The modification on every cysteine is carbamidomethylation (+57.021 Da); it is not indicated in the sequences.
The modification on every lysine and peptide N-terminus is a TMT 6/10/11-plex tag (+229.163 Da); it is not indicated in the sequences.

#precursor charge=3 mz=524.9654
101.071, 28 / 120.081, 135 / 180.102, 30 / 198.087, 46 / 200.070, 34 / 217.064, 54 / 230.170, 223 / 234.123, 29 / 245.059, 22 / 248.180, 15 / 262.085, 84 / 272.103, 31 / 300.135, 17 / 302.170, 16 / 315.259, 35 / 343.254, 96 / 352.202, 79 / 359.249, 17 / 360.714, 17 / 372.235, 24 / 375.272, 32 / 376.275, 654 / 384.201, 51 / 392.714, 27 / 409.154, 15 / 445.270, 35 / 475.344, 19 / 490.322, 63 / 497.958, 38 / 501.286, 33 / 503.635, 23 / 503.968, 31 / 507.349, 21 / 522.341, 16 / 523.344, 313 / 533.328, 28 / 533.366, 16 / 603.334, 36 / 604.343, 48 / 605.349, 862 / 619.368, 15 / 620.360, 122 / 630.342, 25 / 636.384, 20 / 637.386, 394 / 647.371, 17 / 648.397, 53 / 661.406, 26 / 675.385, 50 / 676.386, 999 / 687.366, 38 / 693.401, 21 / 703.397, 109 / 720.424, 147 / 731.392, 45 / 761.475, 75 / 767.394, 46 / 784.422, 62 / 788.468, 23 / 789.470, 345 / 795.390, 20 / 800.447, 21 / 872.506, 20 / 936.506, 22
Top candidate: LFDAIM(ox)NFK
Chance of being right: 0.99
Lower-ranked matches: none
Explained intensity: 80%
Backbone bonds with an ion: 8 of 8
From protein: Elongation factor 2 (EF2, I0CF14)
Residues: 286-294
Measured neutral mass: 1571.874 Da
Residues the ladder does not order: none
What each peak is: 676.386 is b4, 605.349 is b3, 376.275 is y1, 637.386 is y3, 789.470 is b5, 523.344 is y2, 230.170 is cleaved tag, 720.424 is y4-CH4SO, 120.081 is immonium F, 620.360 is y3-NH3, 343.254 is b1, 262.085 is int M(ox)N, 761.475 is a5, 490.322 is b2, 784.422 is y4, 384.201 is y4-NH3++, 767.394 is y4-NH3, 315.259 is a1, 503.968 is precursor-CH4SO+++ isotope, 392.714 is y4++, 503.635 is precursor-CH4SO+++, 936.506 is b6, 872.506 is b6-CH4SO, 359.249 is y1-NH3, 360.714 is y4-CH4SO++, 409.154 is int M(ox)NF

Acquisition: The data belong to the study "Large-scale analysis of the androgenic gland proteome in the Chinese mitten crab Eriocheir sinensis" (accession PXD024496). This one is from Eriocheir sinensis. Recorded for this sample: material: androgenic gland. The digestion used trypsin. Data were collected with HCD fragmentation on Q Exactive HF.